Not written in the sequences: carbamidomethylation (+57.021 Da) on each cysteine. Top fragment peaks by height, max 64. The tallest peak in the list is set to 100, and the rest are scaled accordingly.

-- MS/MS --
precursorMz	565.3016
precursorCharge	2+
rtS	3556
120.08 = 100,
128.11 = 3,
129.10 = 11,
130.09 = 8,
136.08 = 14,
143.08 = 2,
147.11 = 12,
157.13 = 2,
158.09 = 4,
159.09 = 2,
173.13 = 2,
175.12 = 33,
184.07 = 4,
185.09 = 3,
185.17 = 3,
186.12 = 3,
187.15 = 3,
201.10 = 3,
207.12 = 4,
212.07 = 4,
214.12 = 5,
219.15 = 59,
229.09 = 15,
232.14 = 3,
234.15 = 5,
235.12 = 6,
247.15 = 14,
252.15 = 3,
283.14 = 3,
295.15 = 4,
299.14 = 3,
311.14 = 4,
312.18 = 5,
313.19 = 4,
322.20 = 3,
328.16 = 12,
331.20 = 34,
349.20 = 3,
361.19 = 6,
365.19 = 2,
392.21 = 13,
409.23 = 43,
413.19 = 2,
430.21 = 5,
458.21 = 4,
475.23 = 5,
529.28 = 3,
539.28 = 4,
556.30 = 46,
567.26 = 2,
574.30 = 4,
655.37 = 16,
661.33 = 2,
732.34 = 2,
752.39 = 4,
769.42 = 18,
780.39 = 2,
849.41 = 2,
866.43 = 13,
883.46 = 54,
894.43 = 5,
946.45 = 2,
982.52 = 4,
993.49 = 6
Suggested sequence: FVNNVFPHR [firm, 99%]
Modified residues: none; Theoretical neutral mass: 1128.5829 Da; Error: +5.1 ppm; Matched intensity: 73%; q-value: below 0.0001; Neutral mass: 1128.589 Da; Residues whose order the peaks leave open: none
Explained peaks: immonium F at 120.08, a2 at 219.15, y7 at 883.46, y4 at 556.30, y3 at 409.23, y1 at 175.12, y6 at 769.42, y5 at 655.37, internal-NN at 229.09, b2 at 247.15, y7-NH3 at 866.43, y3-NH3 at 392.21, internal-VNN at 328.16, b3 at 361.19, y2 at 312.18, b4 at 475.23, internal-VN at 214.12, y8 at 982.52, b5 at 574.30, y1-NH3 at 158.09, y2-NH3 at 295.15, b4-NH3 at 458.21, y4-NH3 at 539.28, y6-NH3 at 752.39, internal-NN-CO at 201.10, internal-VN-CO at 186.12

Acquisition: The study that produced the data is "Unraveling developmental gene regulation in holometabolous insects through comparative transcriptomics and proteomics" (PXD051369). Sample from Bombyx mori. Experimental condition: material: whole animal; time: egg, freshly laid (white); stage: egg. Digest: trypsin. Instrument: Orbitrap Exploris 480 (fragmentation by HCD).